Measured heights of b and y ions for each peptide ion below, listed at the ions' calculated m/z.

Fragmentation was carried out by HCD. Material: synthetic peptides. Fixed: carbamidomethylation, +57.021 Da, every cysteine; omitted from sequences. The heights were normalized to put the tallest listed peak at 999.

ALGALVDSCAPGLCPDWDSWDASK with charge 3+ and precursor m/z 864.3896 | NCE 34
147.11 187 y1
185.13 121 b2
234.14 168 y2
242.15 531 b3
305.18 192 y3
313.19 285 b4
420.21 213 y4
426.27 176 b5
525.34 99 b6
603.76 160 y10^2
606.29 155 y5
640.37 57 b7
683.77 69 y11^2
693.32 346 y6
727.40 39 b8
808.35 284 y7
817.35 50 y14^2
887.43 65 b9
958.47 126 b10
976.40 30 y17^2
994.43 347 y8
1109.45 238 y9
1112.54 147 b12
1206.51 999 y10
1225.62 39 b13
1366.54 127 y11
1479.62 24 y12
1536.64 27 y13
1633.70 57 y14

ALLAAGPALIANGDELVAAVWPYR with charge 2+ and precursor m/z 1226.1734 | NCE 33
175.12 148 y1
185.13 320 b2
298.21 341 b3
338.18 23 y2
369.25 197 b4
435.24 523 y3
440.29 57 b5
497.31 95 b6
594.36 202 b7
621.31 564 y4
665.40 188 b8
720.38 134 y5
778.48 132 b9
791.42 226 y6
862.46 340 y7
961.53 183 y8
1074.61 167 y9
1203.65 291 y10
1318.68 95 y11
1375.70 353 y12
1377.74 27 b15
1489.74 452 y13
1560.78 999 y14
1673.86 491 y15
1786.95 123 y16
1857.99 31 y17
1955.04 171 y18

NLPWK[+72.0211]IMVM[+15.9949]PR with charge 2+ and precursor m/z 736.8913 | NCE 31
175.12 210 y1
228.13 320 b2
325.19 42 b3
419.21 287 y3
518.28 79 y4
623.33 999 y9^2
649.32 385 y5
711.38 130 b5
762.40 625 y6
962.52 915 y7
1054.58 37 b8
1245.65 199 y9

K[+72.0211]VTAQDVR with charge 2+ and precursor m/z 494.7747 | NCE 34
175.12 93 y1
274.19 562 y2
294.66 1 y5^2
300.19 93 b2
345.18 11 y6^2
358.18 1 b6^2
389.21 33 y3
401.24 76 b3
472.28 7 b4
517.27 61 y4
588.31 155 y5
600.34 2 b5
689.36 999 y6
715.36 7 b6
788.43 197 y7

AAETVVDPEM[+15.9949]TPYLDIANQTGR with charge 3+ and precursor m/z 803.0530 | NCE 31
143.08 436 b2
175.12 528 y1
232.14 136 y2
272.12 225 b3
333.19 330 y3
373.17 278 b4
461.25 94 y4
472.24 651 b5
571.31 94 b6
575.29 437 y5
575.80 21 y10^2
624.32 148 y11^2
646.33 962 y6
674.85 81 y12^2
686.34 146 b7
748.36 11 y13^2
759.41 432 y7
783.39 65 b8
861.41 387 y15^2
874.44 791 y8
912.43 8 b9
918.93 37 y16^2
968.46 15 y17^2
987.52 301 y9
1068.52 12 y19^2
1150.59 217 y10
1160.51 9 b11
1247.64 999 y11
1348.69 300 y12
1420.63 16 b13
1495.72 75 y13
1624.76 17 y14
1721.82 13 y15

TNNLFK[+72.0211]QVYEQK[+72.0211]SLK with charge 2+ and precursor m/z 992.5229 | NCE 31
147.11 526 y1
216.10 999 b2
260.20 170 y2
330.14 655 b3
347.23 257 y3
443.22 400 b4
509.27 51 b8^2
547.34 348 y4
590.29 277 b5
675.40 404 y5
697.88 79 y10^2
771.41 49 y11^2
790.41 130 b6
804.45 289 y6
918.47 58 b7
967.51 684 y7
1066.58 292 y8
1194.64 587 y9
1394.75 329 y10
1541.82 107 y11
1654.91 13 y12

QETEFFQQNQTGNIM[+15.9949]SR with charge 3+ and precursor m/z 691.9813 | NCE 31
175.12 309 y1
205.10 124 y3^2
258.11 296 b2
262.15 311 y2
347.17 19 y6^2
359.16 16 b3
397.69 54 y7^2
409.19 304 y3
461.72 17 y8^2
488.20 218 b4
522.27 88 y4
635.27 368 b5
646.80 10 y11^2
693.33 999 y6
720.34 19 y12^2
782.34 143 b6
794.38 645 y7
910.39 38 b7
922.44 236 y8
973.44 17 y16^2
1036.48 124 y9
1038.45 64 b8
1164.54 79 y10
1292.60 44 y11